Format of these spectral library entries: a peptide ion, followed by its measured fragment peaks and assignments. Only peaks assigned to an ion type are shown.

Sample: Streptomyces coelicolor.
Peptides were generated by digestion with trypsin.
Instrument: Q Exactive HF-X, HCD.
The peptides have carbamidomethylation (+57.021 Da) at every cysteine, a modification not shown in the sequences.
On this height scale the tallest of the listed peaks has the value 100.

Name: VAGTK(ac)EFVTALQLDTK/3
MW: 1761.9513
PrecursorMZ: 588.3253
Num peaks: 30
101.07 10 Q immonium
120.08 100 F immonium
126.09 44 K(ac)-17 immonium
129.10 25 y1-18
143.12 28 a2
147.11 15 y1
157.13 9 internal AL-28
171.11 21 b2
173.09 13 y3-18(2+)
173.13 8 internal VT-28
183.11 7 internal VT-18
185.13 7 internal AL
201.12 10 internal VT
242.15 16 internal LQ
248.16 33 y2
300.15 8 internal K(ac)E
311.17 9 b4-18
357.18 7 internal QLD
363.19 15 y3
458.22 7 internal GTK(ac)E
476.27 21 y4
586.32 10 y5-18
604.33 22 y5
610.32 8 b6-18
628.33 18 b6
717.41 36 y6
757.39 12 b7-18
775.40 17 b7
788.45 23 y7
889.50 38 y8
Conf.: near certain, 99%